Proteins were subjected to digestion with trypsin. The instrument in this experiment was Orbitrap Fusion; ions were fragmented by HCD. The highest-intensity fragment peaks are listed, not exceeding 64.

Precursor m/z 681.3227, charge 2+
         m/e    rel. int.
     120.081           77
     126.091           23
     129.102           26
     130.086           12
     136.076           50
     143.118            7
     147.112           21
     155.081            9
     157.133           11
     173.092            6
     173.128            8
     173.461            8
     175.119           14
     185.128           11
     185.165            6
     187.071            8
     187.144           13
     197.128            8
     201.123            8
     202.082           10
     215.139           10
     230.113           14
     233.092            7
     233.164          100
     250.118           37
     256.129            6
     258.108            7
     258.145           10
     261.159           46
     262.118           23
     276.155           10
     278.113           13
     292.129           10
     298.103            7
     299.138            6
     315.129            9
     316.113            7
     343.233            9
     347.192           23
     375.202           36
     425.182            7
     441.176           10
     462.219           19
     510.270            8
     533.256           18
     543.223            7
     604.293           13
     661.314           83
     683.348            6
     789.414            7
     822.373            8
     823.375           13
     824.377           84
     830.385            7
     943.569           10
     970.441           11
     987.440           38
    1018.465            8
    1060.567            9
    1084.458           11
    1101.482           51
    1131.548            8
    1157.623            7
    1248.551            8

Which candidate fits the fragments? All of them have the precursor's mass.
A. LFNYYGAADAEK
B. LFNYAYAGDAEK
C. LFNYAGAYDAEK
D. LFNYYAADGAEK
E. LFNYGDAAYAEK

A.

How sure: 99%
Interpreted peaks: 233.164 (a_2+) | 824.377 (y_8+) | 661.314 (y_7+) | 120.081 (Imm-F) | 1101.482 (y_10+) | 136.076 (Imm-Y) | 261.159 (b_2+) | 987.440 (y_9+) | 250.118 (int. NY-CO) | 375.202 (b_3+) | 129.102 (y_1-H2O+) | 347.192 (y_3+) | 262.118 (int. FN) | 147.112 (y_1+) | 462.219 (y_4+) | 533.256 (y_5+) | 278.113 (int. NY) | 604.293 (y_6+) | 130.086 (y_1-NH3+) | 1084.458 (y_10-NH3+) | 292.129 (int. YGA) | 441.176 (int. NYY) | 276.155 (y_2+) | 258.145 (y_2-H2O+) | 315.129 (int. GAAD) | 1248.551 (y_11+) | 187.071 (int. AD) | 298.103 (int. DAE-H2O) | 425.182 (int. FNY) | 316.113 (int. DAE) | 258.108 (int. AAD)